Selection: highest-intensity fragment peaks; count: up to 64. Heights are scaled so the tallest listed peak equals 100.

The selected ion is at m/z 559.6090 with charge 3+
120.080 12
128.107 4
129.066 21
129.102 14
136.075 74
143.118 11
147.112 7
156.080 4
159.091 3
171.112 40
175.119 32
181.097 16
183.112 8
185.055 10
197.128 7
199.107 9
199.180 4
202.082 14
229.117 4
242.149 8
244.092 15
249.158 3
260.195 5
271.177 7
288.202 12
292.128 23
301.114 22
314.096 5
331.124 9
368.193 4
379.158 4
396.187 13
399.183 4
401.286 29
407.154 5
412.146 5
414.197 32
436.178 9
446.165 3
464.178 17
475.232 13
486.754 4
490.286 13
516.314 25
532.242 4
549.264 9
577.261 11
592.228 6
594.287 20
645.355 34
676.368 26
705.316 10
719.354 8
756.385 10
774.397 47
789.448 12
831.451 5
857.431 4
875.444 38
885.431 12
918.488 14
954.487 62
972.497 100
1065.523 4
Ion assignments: y1 +R = 175.119 | y2 +L = 288.202 | y3 +I = 401.286 | y4 +D = 516.314 | y5 +Q[Deamidated] = 645.355 | y6 +E = 774.397 | y7 +T = 875.444 | y8 +P = 972.497 | y8 2+ = 486.754 | b2 +IG = 171.112 | b3 +A = 242.149 | b5 +GD = 414.197 | b6 +Y = 577.261 | b7 +Q = 705.316 | y2-NH3 = 271.177 | y6-H2O = 756.385 | y7-H2O = 857.431 | y8-H2O = 954.487 | b5-H2O = 396.187 | a2 = 143.118 | a6 = 549.264 | int. GA = 129.066 | int. PT-H2O = 181.097 | int. PT = 199.107 | int. DI = 229.117 | int. AGD = 244.092 | int. YQ = 292.128 | int. GAGD = 301.114 | int. DYQ = 407.154 | int. GDYQ = 464.178 | Imm-Y = 136.075
Matches:
#1 IGAGDYQPTEQ[Deamidated]DILR, secure
Chemical formula: C72H113N19O27
Precursor error: -0.1 ppm
Share of listed intensity explained: 73%
Cleavages seen: 12 of 14
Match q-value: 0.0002
Protein: Guanine nucleotide-binding protein G(o) subunit alpha (Gnao1, P18872)
Position in protein: 163-177
Organism: Mus musculus
Precursor neutral mass: 1675.805 Da

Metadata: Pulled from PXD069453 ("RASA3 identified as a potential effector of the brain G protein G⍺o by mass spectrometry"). Sample from Mus musculus. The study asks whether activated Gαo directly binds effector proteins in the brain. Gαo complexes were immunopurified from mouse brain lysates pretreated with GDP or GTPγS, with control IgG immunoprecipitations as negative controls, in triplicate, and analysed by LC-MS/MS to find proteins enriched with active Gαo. Recorded for this sample: material: whole brain lysate immunoprecipitate; treatment: anti-Gαo IP, GDP; dose: 100 µM nucleotide; extract: gel plug in-gel tryptic digest. Protease: trypsin. Mass spectrometer used: Q Exactive Plus.